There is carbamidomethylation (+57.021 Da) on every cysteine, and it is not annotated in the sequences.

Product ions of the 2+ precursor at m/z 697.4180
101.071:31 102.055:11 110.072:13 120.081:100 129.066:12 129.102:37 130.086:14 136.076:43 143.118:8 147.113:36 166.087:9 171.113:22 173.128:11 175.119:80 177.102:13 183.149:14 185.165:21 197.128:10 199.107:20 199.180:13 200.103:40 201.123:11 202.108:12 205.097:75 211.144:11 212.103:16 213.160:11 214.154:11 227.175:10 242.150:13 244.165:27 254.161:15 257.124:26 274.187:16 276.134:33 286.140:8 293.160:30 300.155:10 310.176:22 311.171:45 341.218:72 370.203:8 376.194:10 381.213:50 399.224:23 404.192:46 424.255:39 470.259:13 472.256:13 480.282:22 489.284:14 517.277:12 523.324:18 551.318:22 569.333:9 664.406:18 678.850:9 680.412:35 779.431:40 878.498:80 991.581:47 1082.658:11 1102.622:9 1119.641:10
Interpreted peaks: y1 +K at 147.113, y2 +P at 244.165, y3 +P at 341.218, b2 +TP at 199.107, b4 +LS at 399.224, y1-H2O at 129.102, y1-NH3 at 130.086, b4-H2O at 381.213, a2 at 171.113
Proposed peptide: TPLSDVITILPPK
Conf.: very high, 98%
PTMs: none
Precursor mass error: -1.0 ppm
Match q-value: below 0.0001
Protein match: 40S ribosomal protein S3 (Esi_0073_0071, D7G6B0)
Taxon: Ectocarpus siliculosus
Neutral mass: 1392.821 Da
Order taken from the database: T1-P2, L3-S4, D5-L10
Likely co-fragmented peptide: FGAQIVDALVAYK (2+), giving b2 at 205.097, b3 at 276.134, y2 at 310.176, b4 at 404.192, y4 at 480.282, b5 at 517.277, y6 at 664.406, y7 at 779.431, y8 at 878.498, y9 at 991.581, y10 at 1119.641

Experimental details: Derived from Ectocarpus siliculosus. Sample conditions: strain: Ec32; material: histones from isolated nuclei; extract: acid-extracted histones, SDS-PAGE gel band, protease digest. The digest was prepared with trypsin. The measurements used Q Exactive HF-X as the mass spectrometer and HCD for fragmentation.